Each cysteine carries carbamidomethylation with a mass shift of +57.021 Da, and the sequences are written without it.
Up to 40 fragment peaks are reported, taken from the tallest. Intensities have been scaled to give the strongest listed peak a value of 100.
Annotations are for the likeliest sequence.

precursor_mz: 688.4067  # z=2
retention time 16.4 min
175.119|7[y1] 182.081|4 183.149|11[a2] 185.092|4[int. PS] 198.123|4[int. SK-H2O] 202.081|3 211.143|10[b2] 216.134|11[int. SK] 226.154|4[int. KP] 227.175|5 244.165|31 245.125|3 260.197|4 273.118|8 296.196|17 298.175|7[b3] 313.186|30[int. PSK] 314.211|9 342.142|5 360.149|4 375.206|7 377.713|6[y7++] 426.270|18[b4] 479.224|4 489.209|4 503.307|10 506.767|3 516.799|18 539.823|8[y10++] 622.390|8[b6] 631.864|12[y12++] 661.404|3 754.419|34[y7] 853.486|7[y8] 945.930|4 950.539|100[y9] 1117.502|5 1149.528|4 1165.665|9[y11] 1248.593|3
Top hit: LPSKPVPPSQAVR (99%)
Modified residues: none
Molecular formula: C62H106N18O17
Calculated mass: 1374.7983 Da
Precursor mass error: +0.4 ppm
Cleavages seen: 7 of 12
Precursor neutral mass: 1374.799 Da

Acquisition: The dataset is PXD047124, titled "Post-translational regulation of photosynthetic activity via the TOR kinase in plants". Organism: Nicotiana benthamiana. Recorded for this sample: material: leaf. Proteins were cut into peptides with trypsin. The spectra come from Q Exactive, and fragmentation was by HCD.